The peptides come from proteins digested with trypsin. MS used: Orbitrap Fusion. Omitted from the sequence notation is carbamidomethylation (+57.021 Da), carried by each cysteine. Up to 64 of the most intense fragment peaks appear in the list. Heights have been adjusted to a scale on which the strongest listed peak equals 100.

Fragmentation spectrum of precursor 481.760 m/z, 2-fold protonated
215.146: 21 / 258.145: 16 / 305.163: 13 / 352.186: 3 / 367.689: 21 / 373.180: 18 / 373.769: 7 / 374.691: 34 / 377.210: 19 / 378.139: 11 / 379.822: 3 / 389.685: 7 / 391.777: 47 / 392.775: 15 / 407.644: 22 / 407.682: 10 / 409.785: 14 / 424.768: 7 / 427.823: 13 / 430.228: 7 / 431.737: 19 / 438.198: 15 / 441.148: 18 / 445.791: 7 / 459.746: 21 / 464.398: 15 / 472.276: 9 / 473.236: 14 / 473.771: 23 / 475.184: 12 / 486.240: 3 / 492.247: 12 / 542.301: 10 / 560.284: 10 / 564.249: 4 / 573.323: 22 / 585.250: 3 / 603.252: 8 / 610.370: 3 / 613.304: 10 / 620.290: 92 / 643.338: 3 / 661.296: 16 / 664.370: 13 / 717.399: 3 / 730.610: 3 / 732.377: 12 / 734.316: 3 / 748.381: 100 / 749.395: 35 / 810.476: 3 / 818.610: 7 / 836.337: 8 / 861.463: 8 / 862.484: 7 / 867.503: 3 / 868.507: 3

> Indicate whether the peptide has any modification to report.
The answer is no.

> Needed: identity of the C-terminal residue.
Lysine, symbol K.

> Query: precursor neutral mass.
With 1.00728 as the proton mass, (m/z − 1.00728) × 2 = 961.505 Da.

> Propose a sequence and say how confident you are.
{"TLKETNEK": 0.98}

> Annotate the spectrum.
258.15 (y2-H2O); 374.69 (y6++); 472.28 (b4); 473.24 (y4-H2O); 573.32 (b5); 603.25 (y5-NH3); 620.29 (y5); 748.38 (y6); 861.46 (y7)

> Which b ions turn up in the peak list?
b4 and b5.

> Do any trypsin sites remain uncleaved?
Yes, 1: after K3.

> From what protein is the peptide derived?
Colicin import membrane protein (NU08_1549, A0A444W026, Flavobacterium anhuiense), residues 145 to 152; the same sequence is also encoded elsewhere (other genes: 1).